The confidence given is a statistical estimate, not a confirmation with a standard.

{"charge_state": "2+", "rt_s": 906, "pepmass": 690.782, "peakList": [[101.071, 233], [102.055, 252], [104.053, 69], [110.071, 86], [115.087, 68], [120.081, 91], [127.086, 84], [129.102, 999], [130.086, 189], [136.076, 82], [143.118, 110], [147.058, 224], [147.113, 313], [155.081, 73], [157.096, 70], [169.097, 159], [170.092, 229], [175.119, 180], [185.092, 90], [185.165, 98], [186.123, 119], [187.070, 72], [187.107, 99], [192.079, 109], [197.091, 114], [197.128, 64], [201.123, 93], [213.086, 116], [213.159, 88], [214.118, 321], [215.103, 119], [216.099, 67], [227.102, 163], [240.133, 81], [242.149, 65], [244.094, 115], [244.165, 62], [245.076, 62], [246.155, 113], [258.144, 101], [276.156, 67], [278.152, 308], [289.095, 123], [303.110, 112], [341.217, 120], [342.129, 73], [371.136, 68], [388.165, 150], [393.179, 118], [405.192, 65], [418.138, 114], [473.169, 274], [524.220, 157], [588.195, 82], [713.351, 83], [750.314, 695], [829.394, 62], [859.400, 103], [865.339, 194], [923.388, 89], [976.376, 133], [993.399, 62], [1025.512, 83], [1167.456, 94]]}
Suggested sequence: [Carbamyl]-VNMQDPEMDMK
Chance of being right: 0.99
PTMs: carbamylation on the N-terminus
Formula: C54H89N15O21S3
Share of listed intensity explained: 47%
Backbone bonds with an ion: 7 of 10
Fragment assignments: 147.113 is y_1, 278.152 is y_2, 393.179 is y_3, 524.220 is y_4, 750.314 is y_6, 865.339 is y_7, 993.399 is y_8, 388.165 is b_3, 129.102 is y_1-H2O, 130.086 is y_1-NH3, 976.376 is y_8-NH3, 371.136 is b_3-NH3, 115.087 is a_1, 342.129 is DPE internal, 473.169 is DPEM internal, 101.071 is immonium Q, 102.055 is immonium E, 104.053 is immonium M

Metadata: The analysed material came from Homo sapiens. Conditions of this sample: run type: fraction series; material: post-mortem brain tissue; clinical group: dementia; fraction: ERLIC fraction 11. Fragmentation mode: HCD.